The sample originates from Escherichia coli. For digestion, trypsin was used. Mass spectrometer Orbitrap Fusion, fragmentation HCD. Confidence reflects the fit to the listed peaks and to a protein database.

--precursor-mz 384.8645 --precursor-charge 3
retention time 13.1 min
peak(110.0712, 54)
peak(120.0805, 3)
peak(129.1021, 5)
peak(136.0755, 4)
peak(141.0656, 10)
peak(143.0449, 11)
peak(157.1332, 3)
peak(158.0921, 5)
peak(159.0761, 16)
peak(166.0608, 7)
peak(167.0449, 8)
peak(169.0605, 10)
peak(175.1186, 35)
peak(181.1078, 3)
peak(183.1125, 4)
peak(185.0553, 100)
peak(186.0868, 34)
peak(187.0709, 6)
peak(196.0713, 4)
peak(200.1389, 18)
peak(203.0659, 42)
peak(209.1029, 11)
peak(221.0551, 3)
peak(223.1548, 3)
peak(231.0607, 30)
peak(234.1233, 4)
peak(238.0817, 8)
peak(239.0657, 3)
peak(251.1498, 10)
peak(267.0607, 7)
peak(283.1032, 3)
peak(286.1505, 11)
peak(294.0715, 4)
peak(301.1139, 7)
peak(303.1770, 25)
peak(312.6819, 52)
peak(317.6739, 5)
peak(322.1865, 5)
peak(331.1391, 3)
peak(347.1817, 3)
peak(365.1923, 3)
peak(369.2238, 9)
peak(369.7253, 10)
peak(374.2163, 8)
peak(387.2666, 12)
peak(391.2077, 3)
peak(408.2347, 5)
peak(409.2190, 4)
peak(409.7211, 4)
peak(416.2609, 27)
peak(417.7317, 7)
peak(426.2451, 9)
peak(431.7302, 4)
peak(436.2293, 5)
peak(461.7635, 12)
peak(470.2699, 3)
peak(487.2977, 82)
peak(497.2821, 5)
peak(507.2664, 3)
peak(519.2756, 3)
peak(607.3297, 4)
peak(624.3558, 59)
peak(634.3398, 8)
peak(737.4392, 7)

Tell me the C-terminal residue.
Arginine, R.

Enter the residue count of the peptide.
Length: 10 residues.

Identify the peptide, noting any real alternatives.
DDANIHAIQR
Posterior probability: 99%
Lower-ranked matches: none found

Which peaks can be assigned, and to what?
175.1186: y1, 303.1770: y2, 416.2609: y3, 487.2977: y4, 624.3558: y5, 312.6819: y5^2+, 737.4392: y6, 369.2238: y6^2+, 426.2451: y7^2+, 461.7635: y8^2+, 519.2756: y9^2+, 231.0607: b2, 158.0921: y1-NH3, 286.1505: y2-NH3, 470.2699: y4-NH3, 607.3297: y5-NH3, 417.7317: y7-NH3^2+, 203.0659: a2, 159.0761: DA-CO internal, 181.1078: HA-CO internal, 186.0868: AN internal, 187.0709: DA internal, 209.1029: HA internal, 223.1548: IH-CO internal, 251.1498: IH internal, 301.1139: DAN internal, 322.1865: IHA internal, 365.1923: NIH internal, 436.2293: ANIH internal, 110.0712: immonium H

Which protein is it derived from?
Phosphoheptose isomerase (gmhA, P63225), residues 23 to 32.

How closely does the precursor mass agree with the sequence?
That is an error of +2.9 ppm, since the calculated m/z is 384.8634.

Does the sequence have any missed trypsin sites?
No site was missed.

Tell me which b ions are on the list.
b2.